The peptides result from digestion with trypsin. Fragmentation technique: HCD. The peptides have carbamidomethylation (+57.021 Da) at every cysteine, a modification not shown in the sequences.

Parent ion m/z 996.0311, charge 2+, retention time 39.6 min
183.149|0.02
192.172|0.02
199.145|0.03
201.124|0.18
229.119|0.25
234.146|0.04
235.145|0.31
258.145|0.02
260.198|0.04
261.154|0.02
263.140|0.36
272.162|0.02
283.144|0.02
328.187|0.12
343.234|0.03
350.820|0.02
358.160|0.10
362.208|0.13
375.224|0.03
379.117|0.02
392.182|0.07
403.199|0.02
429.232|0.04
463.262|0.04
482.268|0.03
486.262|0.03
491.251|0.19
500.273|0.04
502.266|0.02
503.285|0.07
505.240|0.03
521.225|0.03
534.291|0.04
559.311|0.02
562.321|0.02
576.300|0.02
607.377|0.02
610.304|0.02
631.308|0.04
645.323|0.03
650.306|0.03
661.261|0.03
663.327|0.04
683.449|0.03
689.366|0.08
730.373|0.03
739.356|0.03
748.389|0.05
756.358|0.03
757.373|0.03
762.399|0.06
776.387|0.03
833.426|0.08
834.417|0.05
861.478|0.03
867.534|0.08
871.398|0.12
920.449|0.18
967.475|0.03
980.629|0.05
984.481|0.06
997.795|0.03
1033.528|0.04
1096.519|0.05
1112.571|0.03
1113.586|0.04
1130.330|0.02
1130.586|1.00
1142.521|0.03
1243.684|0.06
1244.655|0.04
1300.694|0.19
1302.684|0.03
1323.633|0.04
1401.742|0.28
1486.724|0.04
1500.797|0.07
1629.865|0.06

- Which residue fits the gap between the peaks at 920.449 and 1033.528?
  The spacing comes out at 113.079. That corresponds to leucine or isoleucine (L/I), residue mass 113.084.

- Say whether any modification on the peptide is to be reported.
  No, nothing to report.

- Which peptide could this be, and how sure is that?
  YVVEVTGLPISGSWQDLK
Match confidence: 99%

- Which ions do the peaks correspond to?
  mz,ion
260.198,y2
375.224,y3
503.285,y4
689.366,y5
776.387,y6
833.426,y7
920.449,y8
1033.528,y9
1130.586,y10
1243.684,y11
1300.694,y12
1401.742,y13
1500.797,y14
1629.865,y15
263.140,b2
362.208,b3
491.251,b4
748.389,b7
861.478,b8
1302.684,b13
486.262,y4-17
1112.571,y10-18
730.373,b7-18
235.145,a2
199.145,internal-VV
201.124,internal-VT
229.119,internal-VE
258.145,internal-VTG
272.162,internal-TGL
328.187,internal-VVE
429.232,internal-VEVT

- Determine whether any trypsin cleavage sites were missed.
  None present.

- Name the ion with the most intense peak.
  m/z 1130.586 represents y10, namely the last 10 residues (PISGSWQDLK), charge 1+.